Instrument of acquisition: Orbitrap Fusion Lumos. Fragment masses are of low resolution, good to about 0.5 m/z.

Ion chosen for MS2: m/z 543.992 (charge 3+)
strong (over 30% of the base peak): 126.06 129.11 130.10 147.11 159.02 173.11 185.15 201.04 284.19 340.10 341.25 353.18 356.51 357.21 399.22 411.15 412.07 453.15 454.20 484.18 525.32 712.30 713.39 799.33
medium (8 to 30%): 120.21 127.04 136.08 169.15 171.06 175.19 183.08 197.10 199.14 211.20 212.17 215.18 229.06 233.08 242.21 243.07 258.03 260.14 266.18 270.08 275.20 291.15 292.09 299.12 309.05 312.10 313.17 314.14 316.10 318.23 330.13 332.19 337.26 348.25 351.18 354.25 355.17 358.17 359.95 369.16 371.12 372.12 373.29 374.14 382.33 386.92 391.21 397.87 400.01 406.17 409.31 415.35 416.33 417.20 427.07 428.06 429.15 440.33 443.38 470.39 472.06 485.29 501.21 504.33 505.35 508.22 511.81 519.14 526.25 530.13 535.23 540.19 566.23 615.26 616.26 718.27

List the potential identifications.
TVLK(ac)SFLSPNQILK [fairly confident, 95%]

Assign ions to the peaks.
| m/z | ion |
|---|---|
| 147.11 | y1 |
| 173.11 | a2 |
| 201.04 | b2 |
| 243.07 | y2-NH3 or b4²⁺ |
| 260.14 | y2 |
| 355.17 | y3-H2O |
| 416.33 | b7²⁺ |
| 484.18 | b4 |
| 501.21 | y4 |
| 508.22 | b9²⁺ |
| 615.26 | y5 |
| 712.30 | y6 |
| 718.27 | b6 |
| 799.33 | y7 |